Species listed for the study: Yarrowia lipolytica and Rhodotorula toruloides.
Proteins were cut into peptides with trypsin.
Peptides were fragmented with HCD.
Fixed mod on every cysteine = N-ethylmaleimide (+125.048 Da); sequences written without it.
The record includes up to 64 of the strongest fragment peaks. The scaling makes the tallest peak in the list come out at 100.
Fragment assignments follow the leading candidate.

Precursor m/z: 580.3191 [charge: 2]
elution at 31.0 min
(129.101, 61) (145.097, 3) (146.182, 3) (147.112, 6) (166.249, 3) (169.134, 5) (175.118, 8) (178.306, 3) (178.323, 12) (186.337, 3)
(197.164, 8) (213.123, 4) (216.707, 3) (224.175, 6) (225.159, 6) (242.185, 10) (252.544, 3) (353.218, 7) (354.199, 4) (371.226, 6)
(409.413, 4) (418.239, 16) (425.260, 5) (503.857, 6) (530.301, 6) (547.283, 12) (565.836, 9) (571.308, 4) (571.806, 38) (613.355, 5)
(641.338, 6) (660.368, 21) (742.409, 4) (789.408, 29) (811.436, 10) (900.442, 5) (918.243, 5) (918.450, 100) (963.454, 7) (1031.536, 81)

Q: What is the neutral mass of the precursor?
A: First m/z − 1.00728, then × 2: 1158.624 Da.

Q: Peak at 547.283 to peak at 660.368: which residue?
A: The match is leucine or isoleucine (L/I): gap 113.085, residue mass 113.084.

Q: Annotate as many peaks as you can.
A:
ion	m/z
y1	175.118
b2-H2O	224.175
b2-NH3	225.159
b2	242.185
b3-H2O	353.218
b3-NH3	354.199
b3	371.226
y4	418.239
y5	547.283
parent-H2O²⁺	571.308
parent-NH3²⁺	571.806
b5	613.355
y6	660.368
y7	789.408
y8-H2O	900.442
y8	918.450
y9	1031.536

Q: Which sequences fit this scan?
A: KLEELESGVR (very strong, 99%)